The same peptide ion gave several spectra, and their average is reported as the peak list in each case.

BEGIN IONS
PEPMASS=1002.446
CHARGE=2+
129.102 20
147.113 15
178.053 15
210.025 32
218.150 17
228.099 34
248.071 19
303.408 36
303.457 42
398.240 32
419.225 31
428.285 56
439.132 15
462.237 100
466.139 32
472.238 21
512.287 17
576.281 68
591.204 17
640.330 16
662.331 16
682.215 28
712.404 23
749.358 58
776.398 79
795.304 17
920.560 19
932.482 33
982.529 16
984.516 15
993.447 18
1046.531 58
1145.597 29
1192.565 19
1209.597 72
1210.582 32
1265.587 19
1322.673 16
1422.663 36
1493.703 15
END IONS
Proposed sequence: DTSC(+57.02)W(+31.99)IYNGVSINPM(+15.99)AK
Confidence: 0.98
Modified residues: carbamidomethylation on C4, dioxidation on W5 and oxidation on M15; Share of listed intensity explained: 61%; Residues whose order the peaks leave open: D1-W5, G9-V10, S11-I12, P14-M15
Peak identities: y1-H2O+ = 129.102, y1+ = 147.113, y2+ = 218.150, int SC(+57.02) = 248.071, y4-CH4SO+ = 398.240, y4+ = 462.237, int SC(+57.02)W(+31.99) = 466.139, y5-CH4SO+ = 512.287, y5+ = 576.281, b5+ = 682.215, y7-CH4SO+ = 712.404, y7+ = 776.398, b6+ = 795.304, y9+ = 932.482, y10-CH4SO+ = 982.529, precursor-H2O++ = 993.447, y10+ = 1046.531, y11-CH4SO+ = 1145.597, y11-NH3+ = 1192.565, y11+ = 1209.597, y11+ M+1 = 1210.582, y12+ = 1322.673

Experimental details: Derived from Escherichia coli. Peptide fragmentation: HCD.